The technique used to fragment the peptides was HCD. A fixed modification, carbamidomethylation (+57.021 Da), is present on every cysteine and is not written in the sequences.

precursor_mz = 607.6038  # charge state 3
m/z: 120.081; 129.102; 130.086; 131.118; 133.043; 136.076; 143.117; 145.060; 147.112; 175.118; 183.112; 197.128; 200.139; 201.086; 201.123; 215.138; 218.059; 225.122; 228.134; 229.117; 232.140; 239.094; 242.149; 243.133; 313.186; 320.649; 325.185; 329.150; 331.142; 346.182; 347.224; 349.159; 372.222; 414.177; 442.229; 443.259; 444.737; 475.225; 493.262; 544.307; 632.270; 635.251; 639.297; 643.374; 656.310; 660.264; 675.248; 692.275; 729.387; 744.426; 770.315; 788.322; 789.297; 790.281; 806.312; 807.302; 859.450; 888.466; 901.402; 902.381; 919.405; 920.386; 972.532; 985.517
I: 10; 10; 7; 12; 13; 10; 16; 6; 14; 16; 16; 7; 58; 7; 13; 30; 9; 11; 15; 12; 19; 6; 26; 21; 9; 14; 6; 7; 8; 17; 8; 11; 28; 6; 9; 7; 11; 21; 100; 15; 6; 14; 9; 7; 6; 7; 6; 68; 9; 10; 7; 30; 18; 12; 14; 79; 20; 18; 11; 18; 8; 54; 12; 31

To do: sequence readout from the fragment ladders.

The precursor is at m/z 607.6038, its charge is 3+, and its neutral mass is 1819.790 Da.

The y ions, taken from the C-terminus, build up from water plus a proton (19.018):
y1 175.118: +156.100 = R
y2 232.140: +57.022 = G
y3 346.182: +114.042 = N
y4 475.225: +129.043 = E
y5 635.251: +160.026 = C(+57.02)
y6 692.275: +57.024 = G
y7 807.302: +115.027 = a mass that would fit D
y8 920.386: +113.084 = L/I
Mass difference, last y ion to MH+: 900.41 = a gap, left open

b ions in order from the N-terminus, measured from a proton (1.007):
b2 242.149: +241.142 = a mass that would fit L/I + Q
b3 313.186: +71.037 = A
b4 442.229: +129.043 = E
b? 788.322: +346.093 = a mass that would fit C(+57.02) + W
b? 901.402: +113.080 = L/I

These singly charged ions give only part of the sequence: (241.142 Da)AE(346.093 Da)LL(115.027 Da)GCENGR. I and L are not distinguished.

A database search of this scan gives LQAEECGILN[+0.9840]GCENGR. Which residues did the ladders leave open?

241.142: LQ, 241.143 by calculation
346.093: EC[+57.0215]G, 346.095 by calculation
115.027: N[+0.9840], 115.027 by calculation
Peptide mass: 1819.783 Da (calculated).

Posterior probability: 0.99
Fragment annotation: 175.118 = y1; 232.140 = y2; 346.182 = y3; 475.225 = y4; 635.251 = y5; 692.275 = y6; 807.302 = y7; 920.386 = y8; 242.149 = b2; 313.186 = b3; 442.229 = b4; 788.322 = b7; 901.402 = b8; 675.248 = y6-NH3; 789.297 = y7-H2O; 790.281 = y7-NH3; 902.381 = y8-H2O; 225.122 = b2-NH3; 770.315 = b7-H2O; 201.086 = int(AE); 201.123 = int(LN[+0.9840]-CO); 218.059 = int(CG); 229.117 = int(LN[+0.9840]); 331.142 = int(CGI); 133.043 = imm C(cam)